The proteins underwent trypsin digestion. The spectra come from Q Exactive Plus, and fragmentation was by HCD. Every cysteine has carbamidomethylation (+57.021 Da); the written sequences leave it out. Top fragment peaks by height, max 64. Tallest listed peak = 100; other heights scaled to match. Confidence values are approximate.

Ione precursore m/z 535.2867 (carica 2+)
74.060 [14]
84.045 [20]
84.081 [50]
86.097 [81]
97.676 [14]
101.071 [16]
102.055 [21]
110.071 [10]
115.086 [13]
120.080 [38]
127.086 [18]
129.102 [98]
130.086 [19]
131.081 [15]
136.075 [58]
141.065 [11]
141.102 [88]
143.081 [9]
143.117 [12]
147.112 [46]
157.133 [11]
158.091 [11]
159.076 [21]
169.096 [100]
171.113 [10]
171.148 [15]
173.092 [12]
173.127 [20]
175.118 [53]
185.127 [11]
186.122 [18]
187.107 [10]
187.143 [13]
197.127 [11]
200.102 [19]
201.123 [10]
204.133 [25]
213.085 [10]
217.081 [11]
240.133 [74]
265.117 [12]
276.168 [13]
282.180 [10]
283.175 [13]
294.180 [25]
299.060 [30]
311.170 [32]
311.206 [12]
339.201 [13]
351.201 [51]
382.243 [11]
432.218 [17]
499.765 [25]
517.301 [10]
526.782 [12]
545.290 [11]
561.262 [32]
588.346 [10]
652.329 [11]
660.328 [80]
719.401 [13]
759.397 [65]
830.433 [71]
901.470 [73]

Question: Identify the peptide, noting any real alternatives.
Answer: APAAVVEQER
Posterior probability: 99%

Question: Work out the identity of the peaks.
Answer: 175.118 -> y1, 432.218 -> y3, 561.262 -> y4, 660.328 -> y5, 759.397 -> y6, 830.433 -> y7, 901.470 -> y8, 499.765 -> y9^2, 169.096 -> b2, 240.133 -> b3, 311.170 -> b4, 158.091 -> y1-NH3, 141.102 -> a2, 283.175 -> a4, 115.086 -> int AA-CO, 143.081 -> int AA, 143.117 -> int AV-CO, 171.113 -> int AV, 339.201 -> int PAAV, 84.045 -> immonium E-H2O, 101.071 -> immonium Q, 102.055 -> immonium E

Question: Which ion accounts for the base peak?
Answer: Assignment for m/z 169.096: b2, i.e. the first 2 residues (AP), charge 1+.

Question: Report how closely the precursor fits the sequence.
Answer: Since the calculated m/z is 535.2855, the error works out to +2.3 ppm.

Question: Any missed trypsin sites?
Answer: None.